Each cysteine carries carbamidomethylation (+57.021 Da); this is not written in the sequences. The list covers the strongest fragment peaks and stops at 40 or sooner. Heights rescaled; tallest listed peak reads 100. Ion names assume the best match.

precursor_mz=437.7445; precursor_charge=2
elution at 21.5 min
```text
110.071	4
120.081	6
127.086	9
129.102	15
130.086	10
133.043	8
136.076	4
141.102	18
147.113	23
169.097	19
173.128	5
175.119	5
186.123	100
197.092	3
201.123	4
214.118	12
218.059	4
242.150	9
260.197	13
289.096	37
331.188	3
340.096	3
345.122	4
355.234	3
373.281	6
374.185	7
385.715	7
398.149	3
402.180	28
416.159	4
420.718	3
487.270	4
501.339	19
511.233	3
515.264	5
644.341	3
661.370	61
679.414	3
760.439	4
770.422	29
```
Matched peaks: 129.10: y1-H2O, 130.09: y1-NH3, 133.04: immonium C(cam), 147.11: y1, 186.12: a2, 197.09: b2-NH3, 214.12: b2, 218.06: internal-CG, 242.15: internal-GAL, 260.20: y2, 289.10: internal-CGA, 331.19: y6²⁺, 355.23: internal-GALI, 373.28: y3, 402.18: internal-CGAL, 501.34: y5, 644.34: y6-NH3, 661.37: y6, 760.44: y7
First choice: NVCGALIK (near certain, 99%)
PTMs: only the fixed ones | Formula: C37H67N11O11S | Backbone bonds with an ion: 6 of 7 | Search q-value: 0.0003 | Protein: Afamin (Afm, O89020) | Residues: 222-229 | Protein's organism: Mus musculus | Order not fixed by the main ion series: G4-A5

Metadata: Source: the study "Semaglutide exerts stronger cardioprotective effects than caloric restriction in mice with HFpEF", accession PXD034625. Sample: Mus musculus. Conditions of this sample: material: blood plasma. Enzymatic digestion was performed using trypsin. Fragmented using HCD.